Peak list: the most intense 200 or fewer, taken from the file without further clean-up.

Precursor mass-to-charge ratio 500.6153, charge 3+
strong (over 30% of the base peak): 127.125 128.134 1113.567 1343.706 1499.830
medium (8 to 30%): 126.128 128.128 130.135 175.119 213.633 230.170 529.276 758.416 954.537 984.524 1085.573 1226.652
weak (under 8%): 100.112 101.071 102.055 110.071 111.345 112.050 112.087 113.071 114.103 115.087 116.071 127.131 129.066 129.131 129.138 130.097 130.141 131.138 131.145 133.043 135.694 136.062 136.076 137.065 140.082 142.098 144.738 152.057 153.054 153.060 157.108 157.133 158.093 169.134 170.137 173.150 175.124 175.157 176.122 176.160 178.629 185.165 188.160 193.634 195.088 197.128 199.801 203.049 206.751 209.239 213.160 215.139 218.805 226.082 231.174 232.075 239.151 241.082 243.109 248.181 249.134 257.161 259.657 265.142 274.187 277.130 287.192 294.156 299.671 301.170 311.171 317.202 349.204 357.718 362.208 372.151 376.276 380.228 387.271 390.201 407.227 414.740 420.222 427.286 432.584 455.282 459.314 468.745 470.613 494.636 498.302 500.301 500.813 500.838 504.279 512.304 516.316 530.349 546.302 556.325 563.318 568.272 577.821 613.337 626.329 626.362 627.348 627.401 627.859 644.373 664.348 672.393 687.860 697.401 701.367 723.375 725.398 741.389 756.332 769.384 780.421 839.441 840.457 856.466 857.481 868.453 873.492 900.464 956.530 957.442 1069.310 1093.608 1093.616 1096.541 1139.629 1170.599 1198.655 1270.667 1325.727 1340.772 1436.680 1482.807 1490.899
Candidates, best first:
1. [TMT6plex]-C[Carbamidomethyl]RPVNQEIVR (0.99)
Modified residues: a TMT 6/10/11-plex tag on the N-terminus and carbamidomethylation on C1
Calculated mass: 1498.8241 Da
Precursor mass error: -0.0 ppm
Explained intensity: 76%
Cleavages seen: 9 of 9
From protein: Basement membrane-specific heparan sulfate proteoglycan core protein (HSPG2, P98160)
Precursor neutral mass: 1498.824 Da
Residues whose order the peaks leave open: none
Matched peaks: y1 +R = 175.119; y2 +V = 274.187; y3 +I = 387.271; y4 +E = 516.316; y5 +Q = 644.373; y6 +N = 758.416; y7 +V = 857.481; y8 +P = 954.537; b1 +[TMT6plex]-C[Carbamidomethyl] = 390.201; b2 +R = 546.302; b5 +PVN = 856.466; b6 +Q = 984.524; b7 +E = 1113.567; b8 +I = 1226.652; b9 +V = 1325.727; y1-H2O = 157.108; y1-NH3 = 158.093; y2-NH3 = 257.161; y4-H2O = 498.302; y5-H2O = 626.362; y5-NH3 = 627.348; y6-NH3 = 741.389; y7-NH3 = 840.457; y9-NH3 = 1093.616; b2-NH3 = 529.276; b2-NH3^2 = 265.142; b3-NH3 = 626.329; b4-NH3 = 725.398; b5-NH3 = 839.441; b5-NH3^2 = 420.222; b7-NH3 = 1096.541; a1 = 362.208; a6 = 956.530; a7 = 1085.573; a8 = 1198.655; precursor = 1499.830; int(PV-CO) = 169.134; int(IV-CO) = 185.165; int(PV) = 197.128; int(IV) = 213.160; int(NQ) = 243.109; int(PVN) = 311.171; int(NQE) = 372.151; int(PVNQE) = 568.272; immonium Q = 101.071; immonium E = 102.055; immonium R-NH3 = 112.087; immonium C(cam) = 133.043; tag ion = 230.170; reporter ion = 126.128; reporter ion = 127.125; reporter ion = 127.131; reporter ion = 128.128; reporter ion = 128.134; reporter ion = 129.131; reporter ion = 129.138; reporter ion = 130.135; reporter ion = 130.141; reporter ion = 131.138; reporter ion = 131.145; int(PV-CO) iso1 = 170.137; y1 iso1 = 176.122; tag ion iso1 = 231.174

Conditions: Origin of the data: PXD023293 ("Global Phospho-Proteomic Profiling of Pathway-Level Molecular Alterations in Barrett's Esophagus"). The sample analysed here came from Homo sapiens. Sample details: material: esophageal biopsy; multiplexed: Barrett's esophagus, paired adjacent normal and non-Barrett's control biopsies. The enzyme used for digestion was trypsin. The mass spectrometer was Q Exactive HF-X. These are deconvoluted peaks, so an ion of higher charge, the precursor included, can appear at its 1+ m/z.